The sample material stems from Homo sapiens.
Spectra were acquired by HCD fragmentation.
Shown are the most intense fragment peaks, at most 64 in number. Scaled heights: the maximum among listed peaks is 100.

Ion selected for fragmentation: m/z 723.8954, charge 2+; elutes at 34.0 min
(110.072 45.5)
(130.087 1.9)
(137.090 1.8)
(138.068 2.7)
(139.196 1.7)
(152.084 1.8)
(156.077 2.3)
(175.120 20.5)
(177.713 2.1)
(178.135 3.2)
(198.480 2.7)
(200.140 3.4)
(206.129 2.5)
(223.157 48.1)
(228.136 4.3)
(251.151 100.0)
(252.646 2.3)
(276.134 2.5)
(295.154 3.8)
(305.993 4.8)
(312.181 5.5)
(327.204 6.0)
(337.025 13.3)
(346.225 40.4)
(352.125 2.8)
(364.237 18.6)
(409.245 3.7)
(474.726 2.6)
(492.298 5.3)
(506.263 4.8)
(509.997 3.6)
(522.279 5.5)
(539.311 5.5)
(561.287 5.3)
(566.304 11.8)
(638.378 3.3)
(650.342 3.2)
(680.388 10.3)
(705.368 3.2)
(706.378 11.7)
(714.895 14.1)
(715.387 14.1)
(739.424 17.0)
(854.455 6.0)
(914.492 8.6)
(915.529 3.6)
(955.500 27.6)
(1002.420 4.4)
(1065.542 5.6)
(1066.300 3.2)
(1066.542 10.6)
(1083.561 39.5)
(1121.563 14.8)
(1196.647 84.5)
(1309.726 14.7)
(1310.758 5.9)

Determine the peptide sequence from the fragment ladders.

Precursor: m/z 723.8954; charge: 2+; neutral mass: 1445.776 Da.

For the y series, read from the C-terminus and start from water plus a proton (19.018):
y1 175.120: +156.102 = R
y2 312.181: +137.061 = H
y4 539.311: +227.130 = a gap that could be A + R, or L/I + N, or Q + V
y5 638.378: +99.067 = V
y6 739.424: +101.046 = T
y7 854.455: +115.031 = D
y8 955.500: +101.045 = T
y9 1083.561: +128.061 = Q
y10 1196.647: +113.086 = L/I
y11 1309.726: +113.079 = L/I
Beyond the last y ion, up to the whole peptide (MH+): 137.06 = H

b-ion ladder, read starting at the N-terminus, from a single proton (1.007):
b2 251.151: +250.144 = a gap that could be H + L/I
b3 364.237: +113.086 = L/I
b4 492.298: +128.061 = Q

Partial sequence: HLLQTDTV[227.130 Da]HR. L stands for leucine or isoleucine, which have the same mass.

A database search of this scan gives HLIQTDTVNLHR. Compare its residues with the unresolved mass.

- NL: calculated 227.127, observed 227.130
Peptide mass: 1445.774 Da (calculated).

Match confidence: very strong, 99%
Explained peaks: 175.12 (y1); 312.18 (y2); 539.31 (y4); 638.38 (y5); 739.42 (y6); 854.46 (y7); 955.50 (y8); 1083.56 (y9); 1196.65 (y10); 1309.73 (y11); 251.15 (b2); 364.24 (b3); 492.30 (b4); 295.15 (y2-NH3); 522.28 (y4-NH3); 1065.54 (y9-H2O); 1066.54 (y9-NH3); 346.23 (b3-H2O); 223.16 (a2); 714.90 (parent-H2O++); 715.39 (parent-NH3++); 200.14 (NL-CO internal); 228.14 (NL internal); 327.20 (VNL internal); 110.07 (imm(H))